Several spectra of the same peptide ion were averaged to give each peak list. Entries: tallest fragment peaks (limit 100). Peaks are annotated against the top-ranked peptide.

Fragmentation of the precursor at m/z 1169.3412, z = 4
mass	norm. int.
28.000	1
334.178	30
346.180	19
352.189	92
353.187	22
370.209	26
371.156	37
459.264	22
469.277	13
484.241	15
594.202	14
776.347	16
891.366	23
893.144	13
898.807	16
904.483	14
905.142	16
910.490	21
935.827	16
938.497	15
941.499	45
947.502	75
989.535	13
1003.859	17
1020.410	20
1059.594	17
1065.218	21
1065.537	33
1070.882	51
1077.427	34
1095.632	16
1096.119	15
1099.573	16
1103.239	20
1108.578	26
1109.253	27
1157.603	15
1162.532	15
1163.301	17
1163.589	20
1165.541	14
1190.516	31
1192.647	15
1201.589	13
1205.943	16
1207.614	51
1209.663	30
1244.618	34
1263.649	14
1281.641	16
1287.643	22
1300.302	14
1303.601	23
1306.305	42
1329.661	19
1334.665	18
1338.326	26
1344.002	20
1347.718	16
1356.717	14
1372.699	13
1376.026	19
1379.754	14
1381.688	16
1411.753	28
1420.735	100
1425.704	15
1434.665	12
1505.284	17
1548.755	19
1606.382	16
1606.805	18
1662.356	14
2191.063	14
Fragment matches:
* 346.180 = internal MIT
* 353.187 = b4-NH3
* 370.209 = b4
* 371.156 = internal PASD
* 459.264 = internal LMIT
* 469.277 = b5
* 484.241 = internal PASDI
* 947.502 = b27^3+
* 1070.882 = b31^3+
* 1095.632 = b21^2+
* 1096.119 = b21^2+ 13C
* 1108.578 = b32^3+
* 1192.647 = b12-NH3
* 1205.943 = b34^3+
* 1209.663 = b12
* 1306.305 = b37^3+
* 1344.002 = b38^3+
* 1347.718 = b26-H2O^2+
* 1356.717 = b26^2+
* 1379.754 = b14
* 1381.688 = b39^3+
* 1411.753 = b27-H2O^2+
* 1420.735 = b27^2+
* 1662.356 = b32^2+
Top candidate: QAVAVANKVVNDGIKYVIGHLC[Carbamidomethyl]SSSTQPASDIYEDEGILMITPA 90%
PTMs: carbamidomethylation on C22
Molecular formula: C204H329N53O68S2
Theoretical neutral mass: 4673.3357 Da
Matched intensity: 39%
Source protein: Leu/Ile/Val-binding protein (livJ, P0AD96)
Residues: 80-123
Order taken from the database: Q1-A4, A6-D12, G13-I14, K15-L21, C22-T26, P28-D31, Y33-E34, D35-G37, M40-A44

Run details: Species sampled: Escherichia coli. The method of fragmentation was HCD.